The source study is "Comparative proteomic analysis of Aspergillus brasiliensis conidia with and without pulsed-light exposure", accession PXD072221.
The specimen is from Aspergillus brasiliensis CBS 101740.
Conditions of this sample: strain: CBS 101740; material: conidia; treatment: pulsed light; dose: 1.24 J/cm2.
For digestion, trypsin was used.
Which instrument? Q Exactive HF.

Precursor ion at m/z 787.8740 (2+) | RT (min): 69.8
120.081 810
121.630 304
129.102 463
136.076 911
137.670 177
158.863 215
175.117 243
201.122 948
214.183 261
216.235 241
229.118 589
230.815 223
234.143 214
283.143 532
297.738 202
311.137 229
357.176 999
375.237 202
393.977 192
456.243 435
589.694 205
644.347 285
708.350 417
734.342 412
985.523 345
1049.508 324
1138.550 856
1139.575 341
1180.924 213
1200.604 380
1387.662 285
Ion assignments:
| m/z | ion |
|---|---|
| 175.117 | y1 +R |
| 375.237 | y3 +SL |
| 708.350 | y5 +WM[+15.9949] |
| 1049.508 | y8 +NNI |
| 311.137 | b2 +YF |
| 644.347 | y5-CH4SO |
| 1200.604 | y10-CH4SO |
| 283.143 | a2 |
| 120.081 | imm(F) |
| 136.076 | imm(Y) |
Peptide: YFNTNNIWM[+15.9949]SLR
Match probability: 0.90
PTMs: oxidation on M9
Chemical formula: C71H103N19O20S
Monoisotopic mass: 1573.7347 Da
Share of listed intensity explained: 35%
Cleavages seen: 5 of 11
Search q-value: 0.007
Protein: UTP--glucose-1-phosphate uridylyltransferase (ASPBRDRAFT_59659, A0A1L9U4G0)
Position in protein: 334-345
Measured neutral mass: 1573.733 Da